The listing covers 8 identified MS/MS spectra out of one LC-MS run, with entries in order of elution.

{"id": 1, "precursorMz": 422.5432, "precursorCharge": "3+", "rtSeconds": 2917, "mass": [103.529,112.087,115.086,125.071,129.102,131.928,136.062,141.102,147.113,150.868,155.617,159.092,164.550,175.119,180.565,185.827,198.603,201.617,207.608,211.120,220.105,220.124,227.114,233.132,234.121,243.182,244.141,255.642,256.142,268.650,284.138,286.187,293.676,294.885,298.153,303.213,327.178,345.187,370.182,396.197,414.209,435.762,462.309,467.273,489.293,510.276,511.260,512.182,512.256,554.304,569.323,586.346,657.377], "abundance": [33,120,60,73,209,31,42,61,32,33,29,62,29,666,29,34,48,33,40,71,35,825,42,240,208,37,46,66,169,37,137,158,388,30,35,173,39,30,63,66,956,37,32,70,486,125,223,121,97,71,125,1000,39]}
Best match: SRTS[Phospho]PAPWKR [probable]
PTMs: phosphorylation on S4; Chemical formula: C52H85N18O17P; Bonds covered: 8 of 9; Precursor neutral mass: 1264.608 Da
Marked peaks:
* 112.087 = imm. R-NH3
* 159.092 = imm. W
* 175.119 = y1+
* 207.608 = b4-H3PO4++
* 227.114 = b2-NH3+
* 244.141 = b2+
* 256.142 = PW-CO internal
* 284.138 = PW internal
* 286.187 = y2-NH3+
* 293.676 = y4++
* 303.213 = y2+
* 327.178 = b3-H2O+
* 345.187 = b3+
* 414.209 = b4-H3PO4+
* 489.293 = y3+
* 511.260 = b5-H3PO4+
* 512.182 = b4+
* 569.323 = y4-NH3+
* 586.346 = y4+
* 657.377 = y5+

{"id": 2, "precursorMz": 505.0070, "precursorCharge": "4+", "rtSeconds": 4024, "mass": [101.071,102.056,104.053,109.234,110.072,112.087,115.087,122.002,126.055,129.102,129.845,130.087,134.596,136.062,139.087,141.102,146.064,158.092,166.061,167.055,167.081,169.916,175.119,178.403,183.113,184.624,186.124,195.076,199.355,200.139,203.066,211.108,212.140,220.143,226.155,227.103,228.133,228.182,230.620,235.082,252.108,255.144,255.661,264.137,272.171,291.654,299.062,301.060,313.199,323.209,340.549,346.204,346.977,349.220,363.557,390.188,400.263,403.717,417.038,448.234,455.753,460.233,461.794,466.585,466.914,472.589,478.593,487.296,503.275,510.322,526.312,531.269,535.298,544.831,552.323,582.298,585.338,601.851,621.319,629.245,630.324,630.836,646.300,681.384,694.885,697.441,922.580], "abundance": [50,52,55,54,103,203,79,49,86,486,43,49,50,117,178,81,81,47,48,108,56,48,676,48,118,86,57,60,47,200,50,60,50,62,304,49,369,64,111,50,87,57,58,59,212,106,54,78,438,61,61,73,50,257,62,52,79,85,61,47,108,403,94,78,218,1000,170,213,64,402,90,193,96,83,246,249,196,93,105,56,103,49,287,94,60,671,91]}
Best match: RVGM[Oxidation]ADANS[Phospho]PPKPLSKPR [confident]
PTMs: oxidation on M4 and phosphorylation on S9; Chemical formula: C82H142N27O28PS; Bonds covered: 11 of 17; Precursor neutral mass: 2015.999 Da
Marked peaks:
* 104.053 = imm. M
* 112.087 = imm. R-NH3
* 158.092 = y1-NH3+
* 175.119 = y1+
* 228.182 = a2+
* 230.620 = b4++
* 255.144 = y2-NH3+
* 272.171 = y2+
* 313.199 = b3+
* 323.209 = PPK internal
* 340.549 = y9+++
* 349.220 = y6++
* 400.263 = y3+
* 460.233 = b4+
* 461.794 = y8++
* 487.296 = y4+
* 503.275 = a5+
* 510.322 = y9++
* 531.269 = b5+
* 544.831 = y10-H3PO4++
* 582.298 = b6-CH4SO+
* 601.851 = y11-H3PO4++
* 646.300 = b6+
* 694.885 = y13-H3PO4++
* 922.580 = y8+

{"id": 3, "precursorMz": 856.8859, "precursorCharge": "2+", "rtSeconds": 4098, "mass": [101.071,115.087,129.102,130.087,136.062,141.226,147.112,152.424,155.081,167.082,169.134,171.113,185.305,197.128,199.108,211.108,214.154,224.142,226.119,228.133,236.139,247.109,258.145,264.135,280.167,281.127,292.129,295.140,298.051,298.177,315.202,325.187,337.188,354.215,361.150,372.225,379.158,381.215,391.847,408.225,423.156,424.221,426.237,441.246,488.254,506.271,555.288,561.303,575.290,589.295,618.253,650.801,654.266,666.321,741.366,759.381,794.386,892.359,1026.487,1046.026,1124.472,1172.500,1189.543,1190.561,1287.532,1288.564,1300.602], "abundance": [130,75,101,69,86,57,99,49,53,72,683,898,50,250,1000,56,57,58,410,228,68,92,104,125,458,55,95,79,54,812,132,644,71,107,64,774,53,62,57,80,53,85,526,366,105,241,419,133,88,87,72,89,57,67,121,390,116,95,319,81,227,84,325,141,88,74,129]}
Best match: TPVQYSQQQNS[Phospho]PQK [confident]
PTMs: phosphorylation on S11; Chemical formula: C69H110N21O28P; Bonds covered: 6 of 13; Precursor neutral mass: 1711.757 Da
Marked peaks:
* 101.071 = imm. Q
* 129.102 = y1-H2O+
* 130.087 = y1-NH3+
* 147.112 = y1+
* 169.134 = PV-CO internal
* 171.113 = a2+
* 197.128 = PV internal
* 199.108 = b2+
* 226.119 = PQ internal
* 228.133 = VQ internal
* 258.145 = y2-NH3+
* 264.135 = QY-CO internal
* 280.167 = b3-H2O+
* 292.129 = QY internal
* 298.177 = b3+
* 325.187 = PVQ internal
* 354.215 = y3-H2O+
* 361.150 = QYS-H2O internal
* 372.225 = y3+
* 379.158 = QYS internal
* 408.225 = b4-H2O+
* 426.237 = b4+
* 441.246 = y4-H3PO4+
* 555.288 = y5-H3PO4+
* 561.303 = a5+
* 589.295 = b5+
* 892.359 = y7-NH3+
* 1026.487 = y9-H3PO4+
* 1124.472 = y9+
* 1189.543 = y10-H3PO4+
* 1287.532 = y10+

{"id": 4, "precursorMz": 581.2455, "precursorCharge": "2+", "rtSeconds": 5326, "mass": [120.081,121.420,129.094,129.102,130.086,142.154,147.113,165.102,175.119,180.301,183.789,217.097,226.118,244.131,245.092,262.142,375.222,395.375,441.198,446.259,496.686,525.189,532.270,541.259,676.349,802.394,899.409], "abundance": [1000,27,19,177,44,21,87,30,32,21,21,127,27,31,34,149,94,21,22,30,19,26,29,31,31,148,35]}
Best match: FNGS[Phospho]TEALDK [confident]
PTMs: phosphorylation on S4; Chemical formula: C46H73N12O21P; Bonds covered: 5 of 9; Precursor neutral mass: 1160.476 Da
Marked peaks:
* 120.081 = imm. F
* 129.102 = y1-H2O+
* 130.086 = y1-NH3+
* 147.113 = y1+
* 244.131 = y2-H2O+
* 245.092 = b2-NH3+
* 262.142 = y2+
* 375.222 = y3+
* 446.259 = y4+
* 676.349 = y6+
* 802.394 = y8-H3PO4+

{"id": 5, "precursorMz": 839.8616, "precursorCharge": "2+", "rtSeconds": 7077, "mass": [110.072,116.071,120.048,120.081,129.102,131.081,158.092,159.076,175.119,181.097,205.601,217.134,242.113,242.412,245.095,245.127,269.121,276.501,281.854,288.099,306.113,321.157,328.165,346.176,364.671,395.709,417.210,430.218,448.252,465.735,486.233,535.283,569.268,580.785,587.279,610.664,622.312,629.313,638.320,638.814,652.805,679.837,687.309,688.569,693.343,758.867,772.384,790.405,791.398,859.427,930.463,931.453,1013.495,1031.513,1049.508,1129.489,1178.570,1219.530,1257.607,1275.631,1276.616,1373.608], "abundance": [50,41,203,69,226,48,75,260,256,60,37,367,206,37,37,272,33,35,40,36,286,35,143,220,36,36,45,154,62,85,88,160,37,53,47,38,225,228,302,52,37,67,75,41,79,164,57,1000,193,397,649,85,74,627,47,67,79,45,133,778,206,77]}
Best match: SAM[Oxidation]PFTAS[Phospho]PASSTTAR [confident]
PTMs: oxidation on M3 and phosphorylation on S8; Chemical formula: C66H108N19O28PS; Bonds covered: 9 of 15; Precursor neutral mass: 1677.709 Da
Marked peaks:
* 120.081 = imm. F
* 131.081 = a2+
* 158.092 = y1-NH3+
* 159.076 = b2+
* 175.119 = y1+
* 217.134 = PF-CO internal
* 242.113 = b3-CH4SO+
* 245.095 = M[Oxidation]P internal
* 245.127 = PF internal
* 288.099 = b3-H2O+
* 306.113 = b3+
* 328.165 = PFT-H2O internal
* 346.176 = PFT internal
* 395.709 = y8++
* 417.210 = PFTA internal
* 430.218 = y9-H3PO4++
* 448.252 = y4+
* 465.735 = y10-H3PO4++
* 486.233 = b5-CH4SO+
* 535.283 = y5+
* 587.279 = b6-CH4SO+
* 622.312 = y6+
* 638.320 = y13-H3PO4++
* 687.309 = y13++
* 693.343 = y7+
* 790.405 = y8+
* 859.427 = y9-H3PO4+
* 930.463 = y10-H3PO4+
* 1031.513 = y11-H3PO4+
* 1129.489 = y11+
* 1178.570 = y12-H3PO4+
* 1275.631 = y13-H3PO4+
* 1373.608 = y13+

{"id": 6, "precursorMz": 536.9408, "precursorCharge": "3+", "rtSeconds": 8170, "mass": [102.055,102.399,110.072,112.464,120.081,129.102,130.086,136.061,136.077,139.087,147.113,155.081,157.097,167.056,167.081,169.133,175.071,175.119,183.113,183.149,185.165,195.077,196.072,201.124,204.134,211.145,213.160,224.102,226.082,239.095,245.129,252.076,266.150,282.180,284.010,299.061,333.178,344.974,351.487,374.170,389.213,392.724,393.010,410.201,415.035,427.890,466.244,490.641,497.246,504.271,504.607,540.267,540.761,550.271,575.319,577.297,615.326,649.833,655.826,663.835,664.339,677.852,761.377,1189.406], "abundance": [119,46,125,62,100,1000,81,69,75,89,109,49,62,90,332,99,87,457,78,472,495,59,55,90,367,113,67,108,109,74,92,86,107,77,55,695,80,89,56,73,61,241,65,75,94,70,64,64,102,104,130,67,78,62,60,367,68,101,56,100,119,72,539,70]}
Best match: VLS[Phospho]PTAAKPSPFEGK [confident]
PTMs: phosphorylation on S3; Chemical formula: C70H114N17O24P; Bonds covered: 7 of 14; Precursor neutral mass: 1607.801 Da
Marked peaks:
* 102.055 = imm. E
* 120.081 = imm. F
* 129.102 = y1-H2O+
* 130.086 = y1-NH3+
* 147.113 = y1+
* 185.165 = a2+
* 204.134 = y2+
* 213.160 = b2+
* 282.180 = b3-H3PO4+
* 333.178 = y3+
* 374.170 = PFE internal
* 577.297 = y5+
* 615.326 = y12++
* 649.833 = y13-H3PO4++
* 761.377 = y7+

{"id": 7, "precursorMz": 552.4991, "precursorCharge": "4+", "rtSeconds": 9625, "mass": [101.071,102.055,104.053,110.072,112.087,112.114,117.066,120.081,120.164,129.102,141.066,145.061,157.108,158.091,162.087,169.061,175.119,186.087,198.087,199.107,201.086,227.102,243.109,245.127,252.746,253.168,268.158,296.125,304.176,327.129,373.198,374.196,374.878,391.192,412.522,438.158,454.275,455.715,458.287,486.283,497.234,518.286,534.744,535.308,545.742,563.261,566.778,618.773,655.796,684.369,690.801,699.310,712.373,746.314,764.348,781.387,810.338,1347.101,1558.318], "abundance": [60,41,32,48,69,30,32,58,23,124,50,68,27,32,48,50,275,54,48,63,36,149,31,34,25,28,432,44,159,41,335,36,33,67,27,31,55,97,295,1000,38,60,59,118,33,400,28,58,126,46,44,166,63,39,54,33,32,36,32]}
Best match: RFS[Phospho]IPESGQGGTEMDGFRR [confident]
PTMs: phosphorylation on S3; Chemical formula: C89H140N29O33PS; Bonds covered: 9 of 18; Precursor neutral mass: 2205.967 Da
Marked peaks:
* 101.071 = imm. Q
* 102.055 = imm. E
* 104.053 = imm. M
* 112.087 = imm. R-NH3
* 117.066 = SG-CO internal
* 120.081 = imm. F
* 145.061 = SG internal
* 157.108 = y1-H2O+
* 158.091 = y1-NH3+
* 175.119 = y1+
* 186.087 = GQ internal
* 199.107 = PE-CO internal
* 227.102 = PE internal
* 243.109 = GQG internal
* 268.158 = y4++
* 304.176 = b2+
* 373.198 = b3-H3PO4+
* 391.192 = y6++
* 455.715 = y7++
* 486.283 = b4-H3PO4+
* 497.234 = y8-H2O++
* 518.286 = y4-NH3+
* 534.744 = y9++
* 535.308 = y4+
* 563.261 = y10++
* 618.773 = y11-NH3++
* 655.796 = y12++
* 690.801 = y13-NH3++
* 699.310 = y13++
* 712.373 = b6-H3PO4+
* 764.348 = y6-NH3+
* 781.387 = y6+

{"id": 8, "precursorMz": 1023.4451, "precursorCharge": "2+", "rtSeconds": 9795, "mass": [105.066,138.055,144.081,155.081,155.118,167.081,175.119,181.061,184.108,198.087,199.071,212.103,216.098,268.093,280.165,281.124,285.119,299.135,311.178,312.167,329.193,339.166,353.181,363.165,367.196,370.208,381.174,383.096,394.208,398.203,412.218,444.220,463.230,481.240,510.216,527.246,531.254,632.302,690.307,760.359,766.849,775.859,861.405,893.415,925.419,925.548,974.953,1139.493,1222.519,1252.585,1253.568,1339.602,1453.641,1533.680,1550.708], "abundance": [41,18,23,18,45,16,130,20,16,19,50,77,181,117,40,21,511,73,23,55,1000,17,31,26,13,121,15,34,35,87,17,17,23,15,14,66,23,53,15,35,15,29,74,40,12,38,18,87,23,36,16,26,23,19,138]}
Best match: SQS[Phospho]LPNSLDYTQTSDPGR [confident]
PTMs: phosphorylation on S3; Chemical formula: C81H129N24O36P; Bonds covered: 13 of 17; Precursor neutral mass: 2044.876 Da
Marked peaks:
* 155.081 = PG internal
* 175.119 = y1+
* 184.108 = PN-CO internal
* 198.087 = b2-H2O+
* 199.071 = b2-NH3+
* 212.103 = PN internal
* 216.098 = b2+
* 281.124 = PNS-H2O internal
* 285.119 = b3-H3PO4+
* 299.135 = PNS internal
* 312.167 = y3-NH3+
* 329.193 = y3+
* 383.096 = b3+
* 398.203 = b4-H3PO4+
* 412.218 = LPNS internal
* 444.220 = y4+
* 527.246 = PNSLD internal
* 531.254 = y5+
* 632.302 = y6+
* 690.307 = PNSLDY internal
* 760.359 = y7+
* 766.849 = y14-H2O++
* 775.859 = y14++
* 861.405 = y8+
* 1139.493 = y10+
* 1252.585 = y11+
* 1339.602 = y12+
* 1533.680 = y14-NH3+
* 1550.708 = y14+

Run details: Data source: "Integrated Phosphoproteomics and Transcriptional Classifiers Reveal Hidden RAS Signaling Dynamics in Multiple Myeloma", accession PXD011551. Species of origin: Homo sapiens. Cells lysed in guanidine HCl, trypsin digested, desalted on C18, phosphopeptides enriched by Fe3+-IMAC; nanoLC 3.5 h gradient on C18, Q Exactive Plus, data-dependent HCD, label-free. Protein digestion was performed with trypsin. Instrument used: Q Exactive Plus. Fragmentation used: HCD.